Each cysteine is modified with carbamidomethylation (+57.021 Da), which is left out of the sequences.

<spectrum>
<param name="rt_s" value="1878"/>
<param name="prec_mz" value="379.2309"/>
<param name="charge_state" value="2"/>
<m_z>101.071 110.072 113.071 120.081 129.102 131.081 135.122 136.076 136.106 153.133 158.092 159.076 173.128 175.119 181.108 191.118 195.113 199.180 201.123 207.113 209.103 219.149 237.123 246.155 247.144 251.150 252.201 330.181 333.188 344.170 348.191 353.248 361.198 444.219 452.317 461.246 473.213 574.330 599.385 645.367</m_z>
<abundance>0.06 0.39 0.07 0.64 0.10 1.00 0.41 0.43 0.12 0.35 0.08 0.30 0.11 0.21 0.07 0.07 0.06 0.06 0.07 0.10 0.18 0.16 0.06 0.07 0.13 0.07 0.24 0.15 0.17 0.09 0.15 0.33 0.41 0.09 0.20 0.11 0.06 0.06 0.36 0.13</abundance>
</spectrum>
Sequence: SAFVTVK(+6.02), 0.99
Mods: a heavy SILAC label on K7
Theoretical neutral mass: 756.4477 Da
Intensity explained: 60%
Protein's organism: Mus musculus
Order not fixed by the main ion series: S1-A2
Peaks accounted for:
  120.081 F immonium
  131.081 a(2)
  135.122 y(1)-H2O
  136.106 y(1)-NH3
  153.133 y(1)
  159.076 b(2)
  173.128 internal-VT-CO
  201.123 internal-VT
  219.149 internal-FV-CO
  247.144 internal-FV
  252.201 y(2)
  330.181 internal-FVT-H2O
  348.191 internal-FVT
  353.248 y(3)
  452.317 y(4)
  599.385 y(5)

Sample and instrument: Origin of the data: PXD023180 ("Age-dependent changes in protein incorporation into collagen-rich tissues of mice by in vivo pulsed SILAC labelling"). Sample: Mus musculus. Bone/cartilage: DTT/IAA, 4 M GuHCl, trypsin; plasma and cryomilled skin: urea/SDS extraction, methanol/chloroform precipitation, trypsin; C18 SPE. Nano-LC (50 cm EASY-Spray, 60 min gradient) on Orbitrap Fusion Lumos or Q Exactive HF. Conditions of this sample: treatment: pulsed SILAC heavy lysine diet. Peptides were generated by digestion with trypsin. Tandem mass spectra were obtained by HCD.